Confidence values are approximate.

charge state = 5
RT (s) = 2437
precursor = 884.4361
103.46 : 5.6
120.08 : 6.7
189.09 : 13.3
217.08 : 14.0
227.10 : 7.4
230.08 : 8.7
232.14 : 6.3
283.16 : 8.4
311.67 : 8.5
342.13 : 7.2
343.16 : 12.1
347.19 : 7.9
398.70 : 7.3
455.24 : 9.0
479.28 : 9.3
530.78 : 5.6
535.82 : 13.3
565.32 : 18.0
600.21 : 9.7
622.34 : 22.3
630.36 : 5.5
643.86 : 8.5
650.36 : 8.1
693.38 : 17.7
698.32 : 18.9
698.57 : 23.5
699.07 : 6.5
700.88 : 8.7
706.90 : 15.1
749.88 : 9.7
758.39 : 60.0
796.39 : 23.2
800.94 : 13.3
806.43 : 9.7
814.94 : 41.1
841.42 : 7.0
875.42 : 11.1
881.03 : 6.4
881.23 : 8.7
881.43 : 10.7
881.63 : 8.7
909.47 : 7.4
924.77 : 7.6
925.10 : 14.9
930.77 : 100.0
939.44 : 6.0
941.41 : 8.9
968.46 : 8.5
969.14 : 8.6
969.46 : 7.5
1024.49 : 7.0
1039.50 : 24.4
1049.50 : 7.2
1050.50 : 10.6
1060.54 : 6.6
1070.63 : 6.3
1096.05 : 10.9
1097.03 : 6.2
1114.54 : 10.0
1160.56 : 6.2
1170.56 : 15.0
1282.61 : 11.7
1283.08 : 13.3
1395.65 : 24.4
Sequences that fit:
1. SEPSRFKIDLLNDIPEDEEISLYRNGDFTDLCAGPHVGR: very high, 99%
PTMs: none
Molecular formula: C192H297N53O65S
Calculated mass: 4417.1285 Da
Share of listed intensity explained: 71%
Bonds covered: 17 of 38
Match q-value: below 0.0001
Protein's organism: Akkermansia muciniphila
Neutral mass: 4417.144 Da
Fragment matches: {"232.14": "y2+", "565.32": "y5+", "283.16": "y5++", "622.34": "y6+", "311.67": "y6++", "693.38": "y7+", "347.19": "y7++", "796.39": "y8+", "398.70": "y8++", "909.47": "y9+", "455.24": "y9++", "1024.49": "y10+", "939.44": "y17++", "1039.50": "y19++", "1096.05": "y20++", "1160.56": "y21++", "1395.65": "y25++", "930.77": "y25+++", "968.46": "y26+++", "217.08": "b2+", "1060.54": "b9+", "530.78": "b9++", "643.86": "b11++", "700.88": "b12++", "758.39": "b13++", "814.94": "b14++", "1114.54": "b19++", "1170.56": "b30+++", "749.88": "b13-NH3++", "189.09": "a2+", "881.03": "parent-NH3^5", "227.10": "internal EP", "230.08": "internal ND", "342.13": "internal PED", "343.16": "internal LND", "600.21": "internal PEDEE", "120.08": "Imm-F", "881.23": "parent-NH3^5 M+1", "881.43": "parent-NH3^5 M+2", "881.63": "parent-NH3^5 M+3"}

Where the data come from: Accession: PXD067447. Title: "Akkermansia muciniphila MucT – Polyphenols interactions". Species: Akkermansia muciniphila ATCC BAA-835. Digestion protease: trypsin. Fragmentation was carried out by HCD, with Orbitrap Exploris 480 as the instrument.